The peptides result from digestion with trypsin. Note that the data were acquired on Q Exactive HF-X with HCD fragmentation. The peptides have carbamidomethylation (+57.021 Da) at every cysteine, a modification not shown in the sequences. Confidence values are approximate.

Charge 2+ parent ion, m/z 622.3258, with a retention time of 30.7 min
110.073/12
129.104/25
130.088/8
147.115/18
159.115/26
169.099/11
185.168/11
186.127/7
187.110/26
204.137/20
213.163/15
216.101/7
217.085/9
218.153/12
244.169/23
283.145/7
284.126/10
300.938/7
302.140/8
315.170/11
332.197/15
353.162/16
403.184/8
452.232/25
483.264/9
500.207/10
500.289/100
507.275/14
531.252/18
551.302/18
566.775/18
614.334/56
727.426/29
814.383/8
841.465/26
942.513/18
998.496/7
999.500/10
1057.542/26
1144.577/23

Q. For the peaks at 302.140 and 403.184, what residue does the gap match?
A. Gap: 101.044 | Match: threonine (T) | Residue mass: 101.048

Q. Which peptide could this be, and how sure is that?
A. VSDTNLNPANAK - 99%

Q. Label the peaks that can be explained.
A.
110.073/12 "?"
129.104/25 "y1-H2O"
130.088/8 "y1-NH3"
147.115/18 "y1"
159.115/26 "a2"
169.099/11 "b2-H2O"
185.168/11 "?"
186.127/7 "?"
187.110/26 "b2"
204.137/20 "?"
213.163/15 "?"
216.101/7 "internal TN"
217.085/9 "internal DT"
218.153/12 "y2"
244.169/23 "?"
283.145/7 "internal NPA"
284.126/10 "b3-H2O"
300.938/7 "?"
302.140/8 "b3"
315.170/11 "y3-NH3"
332.197/15 "y3"
353.162/16 "?"
403.184/8 "b4"
452.232/25 "?"
483.264/9 "y5-NH3"
500.207/10 "b5-NH3"
500.289/100 "y5"
507.275/14 "?"
531.252/18 "?"
551.302/18 "?"
566.775/18 "?"
614.334/56 "y6"
727.426/29 "y7"
814.383/8 "?"
841.465/26 "y8"
942.513/18 "y9"
998.496/7 "?"
999.500/10 "?"
1057.542/26 "y10"
1144.577/23 "y11"